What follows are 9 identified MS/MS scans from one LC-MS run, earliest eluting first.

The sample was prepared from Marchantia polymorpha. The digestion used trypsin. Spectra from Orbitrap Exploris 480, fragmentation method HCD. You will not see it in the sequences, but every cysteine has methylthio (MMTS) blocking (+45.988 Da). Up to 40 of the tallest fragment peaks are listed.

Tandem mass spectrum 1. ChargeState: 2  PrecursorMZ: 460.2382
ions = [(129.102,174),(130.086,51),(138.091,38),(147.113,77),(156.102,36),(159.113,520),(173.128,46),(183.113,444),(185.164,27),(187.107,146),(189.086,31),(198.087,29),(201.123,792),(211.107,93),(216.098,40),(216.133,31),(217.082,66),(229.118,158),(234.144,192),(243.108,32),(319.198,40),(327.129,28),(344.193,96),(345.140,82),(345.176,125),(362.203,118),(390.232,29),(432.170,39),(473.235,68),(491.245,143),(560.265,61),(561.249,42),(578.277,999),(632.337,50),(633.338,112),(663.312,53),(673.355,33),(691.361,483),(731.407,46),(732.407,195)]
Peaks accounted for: y1-H2O = 129.10; y1-NH3 = 130.09; y1 = 147.11; int. SE-CO = 189.09; int. QS-H2O = 198.09; a2 = 201.12; b2-H2O = 211.11; int. QS = 216.10; y2-H2O = 216.13; int. SE = 217.08; b2 = 229.12; y2 = 234.14; int. SEQ-H2O = 327.13; y3-H2O = 344.19; int. SEQ = 345.14; y3-NH3 = 345.18; y3 = 362.20; int. SEQS = 432.17; y4-H2O = 473.24; y4 = 491.25; y5-H2O = 560.27; y5-NH3 = 561.25; y5 = 578.28; y6-H2O = 673.36; y6 = 691.36
Ranking:
- EVISEQSK, near certain, 99%
Mods: none | Chemical formula: C38H66N10O16 | Calculated monoisotopic mass: 918.4658 Da | Mass error: -4.3 ppm | Cleavages seen: 6 of 7 | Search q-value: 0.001 | Observed mass: 918.462 Da
Looks chimeric with: SVVNQATAK [z=2] - b2 = 187.11; y3 = 319.20; y4 = 390.23; y6 = 632.34; y7 = 731.41

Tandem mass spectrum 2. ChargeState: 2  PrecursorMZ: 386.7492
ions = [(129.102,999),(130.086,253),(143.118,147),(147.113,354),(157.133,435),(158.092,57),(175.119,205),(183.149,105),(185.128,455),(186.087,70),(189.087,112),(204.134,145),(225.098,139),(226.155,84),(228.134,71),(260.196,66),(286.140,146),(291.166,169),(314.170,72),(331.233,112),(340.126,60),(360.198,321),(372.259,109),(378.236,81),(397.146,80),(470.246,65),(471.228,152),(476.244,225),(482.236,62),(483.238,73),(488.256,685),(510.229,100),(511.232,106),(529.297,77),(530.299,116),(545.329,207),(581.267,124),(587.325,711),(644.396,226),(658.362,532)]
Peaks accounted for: y1-H2O = 129.10; y1-NH3 = 130.09; y1 = 147.11; y2 = 260.20; y3 = 331.23; p-NH3++ = 378.24; y5 = 545.33; y6 = 644.40
Ranking:
- KVVDALK, near certain, 98%
Mods: none | Chemical formula: C35H65N9O10 | Calculated monoisotopic mass: 771.4854 Da | Mass error: -2.1 ppm | Cleavages seen: 5 of 6 | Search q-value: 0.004 | Observed mass: 771.484 Da
Looks chimeric with: SHDGLAVGGASGK [z=3] - y2 = 204.13; b2 = 225.10; y3 = 291.17; b3 = 340.13; b4 = 397.15; y6 = 476.24; b5 = 510.23; b6 = 581.27

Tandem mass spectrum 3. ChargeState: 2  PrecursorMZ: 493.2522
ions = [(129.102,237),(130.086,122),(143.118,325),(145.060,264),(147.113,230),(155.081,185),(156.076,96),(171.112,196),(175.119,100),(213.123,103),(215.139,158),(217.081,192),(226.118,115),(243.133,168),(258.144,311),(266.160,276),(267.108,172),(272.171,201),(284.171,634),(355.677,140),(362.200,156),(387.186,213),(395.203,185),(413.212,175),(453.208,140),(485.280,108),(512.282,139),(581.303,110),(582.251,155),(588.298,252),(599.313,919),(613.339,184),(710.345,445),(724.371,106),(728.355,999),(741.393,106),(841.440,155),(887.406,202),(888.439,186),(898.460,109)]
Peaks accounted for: y1-H2O = 129.10; y1-NH3 = 130.09; int. GL-CO = 143.12; b2 = 145.06; y1 = 147.11; int. GL = 171.11; int. LE-CO = 215.14; int. ES = 217.08; int. LE = 243.13; b3 = 258.14; y2-H2O = 266.16; int. EH = 267.11; y2 = 284.17; y6-H2O++ = 355.68; b4 = 387.19; y3-H2O = 395.20; y3 = 413.21; int. SVEH = 453.21; y4 = 512.28; y5-H2O = 581.30; y5 = 599.31; y6-H2O = 710.35; y6 = 728.36; y7 = 841.44; y8 = 898.46
Ranking:
- SGLESVEHK, near certain, 99%
Mods: none | Chemical formula: C41H68N12O16 | Calculated monoisotopic mass: 984.4876 Da | Mass error: +2.3 ppm | Cleavages seen: 8 of 8 | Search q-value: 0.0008 | Observed mass: 984.490 Da

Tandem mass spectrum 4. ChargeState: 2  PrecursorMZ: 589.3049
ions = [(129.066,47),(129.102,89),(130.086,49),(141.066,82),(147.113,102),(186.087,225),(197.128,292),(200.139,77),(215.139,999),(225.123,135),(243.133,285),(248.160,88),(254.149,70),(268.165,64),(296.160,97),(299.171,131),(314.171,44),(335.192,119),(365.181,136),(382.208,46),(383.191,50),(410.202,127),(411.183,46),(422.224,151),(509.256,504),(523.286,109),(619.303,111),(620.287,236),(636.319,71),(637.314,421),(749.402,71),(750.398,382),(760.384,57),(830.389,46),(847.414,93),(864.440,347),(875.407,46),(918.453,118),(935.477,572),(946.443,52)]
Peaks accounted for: y1-H2O = 129.10; y1-NH3 = 130.09; y1 = 147.11; int. AN = 186.09; a2 = 215.14; b2-H2O = 225.12; b2 = 243.13; y2 = 248.16; b3-H2O = 296.16; int. LAN = 299.17; b3 = 314.17; y3 = 335.19; b4-H2O = 410.20; b4-NH3 = 411.18; y4 = 422.22; y5 = 509.26; b5-H2O = 523.29; y6-H2O = 619.30; y6-NH3 = 620.29; y6 = 637.31; y7 = 750.40; y8-NH3 = 847.41; y8 = 864.44; y9-NH3 = 918.45; y9 = 935.48
Ranking:
- ELANLQSSSTK, near certain, 99%
Mods: none | Chemical formula: C48H84N14O20 | Calculated monoisotopic mass: 1176.5986 Da | Mass error: -2.9 ppm | Cleavages seen: 9 of 10 | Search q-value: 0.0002 | Observed mass: 1176.595 Da

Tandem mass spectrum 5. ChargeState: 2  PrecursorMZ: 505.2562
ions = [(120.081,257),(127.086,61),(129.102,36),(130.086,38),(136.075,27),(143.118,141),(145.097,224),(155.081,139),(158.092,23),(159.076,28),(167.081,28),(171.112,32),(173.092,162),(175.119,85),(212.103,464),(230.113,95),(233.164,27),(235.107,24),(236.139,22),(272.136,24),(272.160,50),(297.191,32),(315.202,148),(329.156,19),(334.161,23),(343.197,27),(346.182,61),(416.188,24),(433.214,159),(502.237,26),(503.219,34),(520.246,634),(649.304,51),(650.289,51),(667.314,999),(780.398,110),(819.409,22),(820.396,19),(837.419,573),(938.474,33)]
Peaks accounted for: immonium F = 120.08; int. GL-CO = 143.12; a2 = 145.10; b2-H2O = 155.08; y1-NH3 = 158.09; int. TG = 159.08; int. GL = 171.11; b2 = 173.09; y1 = 175.12; b3-H2O = 212.10; b3 = 230.11; int. FS = 235.11; y2-NH3 = 272.14; int. TGL = 272.16; a4 = 315.20; y3-NH3 = 329.16; y6++ = 334.16; b4 = 343.20; y3 = 346.18; y4-NH3 = 416.19; y4 = 433.21; y5-H2O = 502.24; y5-NH3 = 503.22; y5 = 520.25; y6-H2O = 649.30; y6-NH3 = 650.29; y6 = 667.31; y7 = 780.40; y8-H2O = 819.41; y8-NH3 = 820.40; y8 = 837.42; y9 = 938.47
Ranking:
- ATGLFSSGNR, near certain, 99%
Mods: none | Chemical formula: C42H68N14O15 | Calculated monoisotopic mass: 1008.4989 Da | Mass error: -1.0 ppm | Cleavages seen: 8 of 9 | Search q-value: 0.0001 | Observed mass: 1008.498 Da

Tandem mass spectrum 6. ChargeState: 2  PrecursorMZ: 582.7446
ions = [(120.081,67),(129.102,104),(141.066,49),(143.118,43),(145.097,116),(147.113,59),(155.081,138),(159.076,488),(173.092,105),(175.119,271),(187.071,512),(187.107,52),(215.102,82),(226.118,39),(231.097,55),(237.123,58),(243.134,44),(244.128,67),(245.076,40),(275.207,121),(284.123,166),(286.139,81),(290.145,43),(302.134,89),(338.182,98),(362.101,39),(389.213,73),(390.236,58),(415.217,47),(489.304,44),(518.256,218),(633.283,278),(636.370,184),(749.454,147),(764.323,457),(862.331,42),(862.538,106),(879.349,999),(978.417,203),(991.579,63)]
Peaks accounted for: a2 = 159.08; y1 = 175.12; b2 = 187.07; int. VD-CO = 187.11; int. VD = 215.10; int. DE = 245.08; b3 = 286.14; y2 = 290.15; int. DMD = 362.10; y3 = 389.21; y4 = 518.26; y5 = 633.28; y6 = 764.32; y7-NH3 = 862.33; y7 = 879.35; y8 = 978.42
Ranking:
- DAVDMDEVDR, near certain, 99%
Mods: none | Chemical formula: C45H73N13O21S | Calculated monoisotopic mass: 1163.4765 Da | Mass error: -1.6 ppm | Cleavages seen: 8 of 9 | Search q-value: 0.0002 | Observed mass: 1163.475 Da
Looks chimeric with: ATELIFVDKK [z=2] - y1 = 147.11; b2 = 173.09; y2 = 275.21; b3 = 302.13; y3 = 390.24; b4 = 415.22; y4 = 489.30; y5 = 636.37; y6 = 749.45; y7 = 862.54; y8 = 991.58

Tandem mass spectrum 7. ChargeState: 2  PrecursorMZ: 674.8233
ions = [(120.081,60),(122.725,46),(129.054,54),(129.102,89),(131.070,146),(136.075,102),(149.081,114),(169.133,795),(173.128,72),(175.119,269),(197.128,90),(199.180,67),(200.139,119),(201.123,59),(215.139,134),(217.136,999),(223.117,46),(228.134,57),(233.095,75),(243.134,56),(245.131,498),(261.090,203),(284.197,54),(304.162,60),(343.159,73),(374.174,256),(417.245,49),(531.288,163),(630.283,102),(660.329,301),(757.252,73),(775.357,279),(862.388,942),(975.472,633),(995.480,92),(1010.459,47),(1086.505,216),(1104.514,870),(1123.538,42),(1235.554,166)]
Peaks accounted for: int. LS-CO = 173.13; y1 = 175.12; int. NL-CO = 200.14; int. LS = 201.12; int. EL-CO = 215.14; a2 = 217.14; int. NL = 228.13; int. ME-CO = 233.10; int. EL = 243.13; b2 = 245.13; int. ME = 261.09; y2 = 304.16; b3 = 374.17; y3 = 417.25; y4 = 531.29; y5 = 660.33; y6 = 775.36; y7 = 862.39; y8 = 975.47; y9-H2O = 1086.51; y9 = 1104.51; y10 = 1235.55
Ranking:
- LMELSDENLER, near certain, 99%
Mods: none | Chemical formula: C55H93N15O22S | Calculated monoisotopic mass: 1347.6340 Da | Mass error: -1.5 ppm | Cleavages seen: 10 of 10 | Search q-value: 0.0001 | Observed mass: 1347.632 Da

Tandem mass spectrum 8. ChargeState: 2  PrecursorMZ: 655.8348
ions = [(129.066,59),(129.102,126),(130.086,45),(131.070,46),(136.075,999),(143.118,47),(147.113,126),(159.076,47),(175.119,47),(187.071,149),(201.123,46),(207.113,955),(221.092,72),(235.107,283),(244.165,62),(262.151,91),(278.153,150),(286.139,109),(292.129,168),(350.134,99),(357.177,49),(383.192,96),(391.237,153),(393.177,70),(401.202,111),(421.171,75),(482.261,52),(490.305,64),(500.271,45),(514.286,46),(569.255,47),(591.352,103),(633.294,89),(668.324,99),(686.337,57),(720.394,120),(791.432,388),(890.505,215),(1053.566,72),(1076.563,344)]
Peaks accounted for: y1-H2O = 129.10; y1-NH3 = 130.09; immonium Y = 136.08; y1 = 147.11; int. GE-CO = 159.08; int. GE = 187.07; int. TV = 201.12; a2 = 207.11; int. YG = 221.09; b2 = 235.11; y2 = 278.15; int. GEV = 286.14; b3 = 292.13; int. YGE = 350.13; int. GEVA = 357.18; y3 = 391.24; a4 = 393.18; int. VAET = 401.20; b4 = 421.17; y4 = 490.31; y5 = 591.35; y6 = 720.39; y7 = 791.43; y8 = 890.51; y10 = 1076.56
Ranking:
- AYGEVAETVIMK, near certain, 99%
Mods: none | Chemical formula: C58H95N13O19S | Calculated monoisotopic mass: 1309.6588 Da | Mass error: -2.9 ppm | Cleavages seen: 10 of 11 | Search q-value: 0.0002 | Observed mass: 1309.655 Da

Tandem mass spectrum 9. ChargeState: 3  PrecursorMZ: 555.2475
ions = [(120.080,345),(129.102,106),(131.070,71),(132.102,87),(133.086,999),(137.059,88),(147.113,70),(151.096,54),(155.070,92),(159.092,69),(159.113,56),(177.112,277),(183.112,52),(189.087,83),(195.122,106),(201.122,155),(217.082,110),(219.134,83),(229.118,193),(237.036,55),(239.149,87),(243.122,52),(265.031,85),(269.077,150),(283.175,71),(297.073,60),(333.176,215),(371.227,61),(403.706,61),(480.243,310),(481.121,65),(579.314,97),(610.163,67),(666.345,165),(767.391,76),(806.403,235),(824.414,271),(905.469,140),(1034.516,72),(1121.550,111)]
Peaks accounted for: immonium F = 120.08; y1-H2O = 129.10; y1 = 147.11; int. TS = 189.09; a2 = 201.12; int. SE = 217.08; b2 = 229.12; int. DC-CO = 237.04; int. DC = 265.03; int. CF-CO = 269.08; int. CF = 297.07; y3 = 333.18; y8-H2O++ = 403.71; y4 = 480.24; y5 = 579.31; y6 = 666.35; y7 = 767.39; y8-H2O = 806.40; y8 = 824.41; y9-H2O = 905.47; y10-H2O = 1034.52; y11-H2O = 1121.55
Ranking:
- IDCFSEVGTSVFGEK, near certain, 99%
Mods: only the fixed ones | Chemical formula: C72H110N16O25S2 | Calculated monoisotopic mass: 1662.7269 Da | Mass error: -3.8 ppm | Cleavages seen: 8 of 14 | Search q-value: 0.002 | Observed mass: 1662.721 Da